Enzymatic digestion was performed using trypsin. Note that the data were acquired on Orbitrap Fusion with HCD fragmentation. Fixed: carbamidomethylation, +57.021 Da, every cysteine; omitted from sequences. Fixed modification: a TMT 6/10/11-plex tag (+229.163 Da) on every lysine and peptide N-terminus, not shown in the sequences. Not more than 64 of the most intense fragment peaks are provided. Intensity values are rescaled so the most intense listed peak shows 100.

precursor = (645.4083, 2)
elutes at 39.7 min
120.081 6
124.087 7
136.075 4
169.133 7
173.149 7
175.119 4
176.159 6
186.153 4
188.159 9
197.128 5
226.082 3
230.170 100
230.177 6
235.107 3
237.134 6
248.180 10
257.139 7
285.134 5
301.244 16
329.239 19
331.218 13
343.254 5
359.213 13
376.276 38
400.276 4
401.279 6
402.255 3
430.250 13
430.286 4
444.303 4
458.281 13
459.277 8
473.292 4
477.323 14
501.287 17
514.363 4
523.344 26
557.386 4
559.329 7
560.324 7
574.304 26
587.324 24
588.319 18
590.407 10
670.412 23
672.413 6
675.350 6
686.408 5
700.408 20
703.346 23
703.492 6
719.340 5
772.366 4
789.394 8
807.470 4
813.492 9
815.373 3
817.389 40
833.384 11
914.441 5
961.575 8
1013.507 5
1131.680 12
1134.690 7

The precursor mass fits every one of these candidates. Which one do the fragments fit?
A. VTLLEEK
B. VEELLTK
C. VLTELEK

Result: B, VEELLTK.

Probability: 0.99
Ions assigned: 230.170 intact tag; 301.244 a1; 329.239 b1; 376.276 y1; 430.286 a2; 458.281 b2; 477.323 y2; 559.329 a3; 587.324 b3; 590.407 y3; 672.413 a4; 700.408 b4; 703.492 y4; 813.492 b5; 961.575 y6